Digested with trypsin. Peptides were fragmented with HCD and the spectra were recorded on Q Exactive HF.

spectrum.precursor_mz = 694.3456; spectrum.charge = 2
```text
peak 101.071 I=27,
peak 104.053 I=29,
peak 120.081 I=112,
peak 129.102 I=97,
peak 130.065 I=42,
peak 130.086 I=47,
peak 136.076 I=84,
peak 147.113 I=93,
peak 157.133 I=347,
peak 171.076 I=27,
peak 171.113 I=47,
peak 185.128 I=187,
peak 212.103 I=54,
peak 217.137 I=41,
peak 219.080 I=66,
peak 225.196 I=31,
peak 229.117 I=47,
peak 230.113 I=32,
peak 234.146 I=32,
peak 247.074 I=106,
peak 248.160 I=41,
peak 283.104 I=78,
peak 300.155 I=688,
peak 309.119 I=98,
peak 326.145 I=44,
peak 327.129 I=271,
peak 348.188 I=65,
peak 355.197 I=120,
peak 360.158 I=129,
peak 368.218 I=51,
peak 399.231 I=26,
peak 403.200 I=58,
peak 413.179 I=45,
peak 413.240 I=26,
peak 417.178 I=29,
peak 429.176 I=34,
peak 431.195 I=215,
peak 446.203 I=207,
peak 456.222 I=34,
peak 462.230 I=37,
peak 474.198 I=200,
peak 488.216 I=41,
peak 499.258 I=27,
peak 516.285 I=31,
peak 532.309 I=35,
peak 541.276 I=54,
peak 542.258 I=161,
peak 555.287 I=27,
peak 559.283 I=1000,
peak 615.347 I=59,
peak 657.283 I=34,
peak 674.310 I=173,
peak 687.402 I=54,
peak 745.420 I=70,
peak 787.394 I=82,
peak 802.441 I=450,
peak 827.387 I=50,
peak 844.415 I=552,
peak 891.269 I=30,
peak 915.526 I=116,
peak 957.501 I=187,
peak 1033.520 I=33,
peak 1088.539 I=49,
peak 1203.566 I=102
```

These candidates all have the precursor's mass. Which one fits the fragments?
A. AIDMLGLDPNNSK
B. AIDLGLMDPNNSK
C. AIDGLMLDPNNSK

Answer: A
Match counts for b and y ions: 14 for A, 11 for B and 11 for C.

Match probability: 0.99
Ions assigned:
y5+: 559.283
b3+: 300.155
y8+: 844.415
a2+: 157.133
DPN internal: 327.129
b4+: 431.195
b2+: 185.128
y9+: 957.501
y6+: 674.310
y5-NH3+: 542.258
IDM internal: 360.158
DM internal: 247.074
y11+: 1203.566
y1-H2O+: 129.102
y1+: 147.113
y7+: 787.394
DM-CO internal: 219.080
y3+: 348.188
a4+: 403.200
y5-H2O+: 541.276
PN internal: 212.103
y8-NH3+: 827.387
y10+: 1088.539
LG internal: 171.113
ID internal: 229.117
y1-NH3+: 130.086
PNNS internal: 413.179
PNN internal: 326.145
y4+: 462.230
y6-NH3+: 657.283
y2+: 234.146
DMLG internal: 417.178
immonium M: 104.053